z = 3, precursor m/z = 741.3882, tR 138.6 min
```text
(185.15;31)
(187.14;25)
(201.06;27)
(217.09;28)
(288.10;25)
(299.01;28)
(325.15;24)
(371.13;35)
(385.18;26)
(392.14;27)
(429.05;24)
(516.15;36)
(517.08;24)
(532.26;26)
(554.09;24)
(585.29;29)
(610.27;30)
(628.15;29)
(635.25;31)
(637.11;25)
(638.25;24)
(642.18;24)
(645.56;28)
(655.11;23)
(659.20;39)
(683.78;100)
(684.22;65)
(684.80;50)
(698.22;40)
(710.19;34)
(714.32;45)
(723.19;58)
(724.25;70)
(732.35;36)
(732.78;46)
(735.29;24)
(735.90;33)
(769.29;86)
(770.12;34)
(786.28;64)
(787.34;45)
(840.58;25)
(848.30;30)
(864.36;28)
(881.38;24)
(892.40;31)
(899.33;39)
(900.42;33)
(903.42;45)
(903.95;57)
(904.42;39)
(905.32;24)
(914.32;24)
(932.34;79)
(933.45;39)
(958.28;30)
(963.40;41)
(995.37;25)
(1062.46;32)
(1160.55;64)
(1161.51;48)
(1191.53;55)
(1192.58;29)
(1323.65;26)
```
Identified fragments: {"217.09": "y2-NH3", "371.13": "y3", "385.18": "b7 2+", "516.15": "b9 2+", "532.26": "y9 2+", "554.09": "y5-NH3", "585.29": "b5", "645.56": "y11 2+ or y17-H2O 3+", "698.22": "b6", "735.29": "p-H2O 3+", "769.29": "b7 or b13 2+", "786.28": "y7", "881.38": "y8-H2O", "899.33": "y8", "914.32": "b8-H2O", "932.34": "b8", "933.45": "b8 isotope", "995.37": "b17 2+", "1062.46": "y9", "1160.55": "b10", "1161.51": "b10 isotope", "1191.53": "y10", "1192.58": "y10 isotope", "1323.65": "b11"}
Plausible peptides: {"RIEDALAYVEYITNSIHSK": "confident"}
Molecular formula: C99H156N26O32
Calculated monoisotopic mass: 2221.1379 Da
Error: +2.2 ppm
Matched intensity: 39%
Cleavages seen: 10 of 18
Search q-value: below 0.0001
Protein: DNA polymerase epsilon catalytic subunit A (Pole, Q9WVF7)
Protein positions: 1878-1896
Stretches of unproven order: R1-A5, T13-I16, S18-K19

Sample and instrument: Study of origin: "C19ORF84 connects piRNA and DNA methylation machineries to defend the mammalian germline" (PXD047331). The material is from Mus musculus. Digestion of the proteins employed trypsin. Mass spectrometer: Orbitrap Fusion Lumos. Fragmentation method: HCD. Fragments were measured at unit resolution, so match them within 0.5 m/z.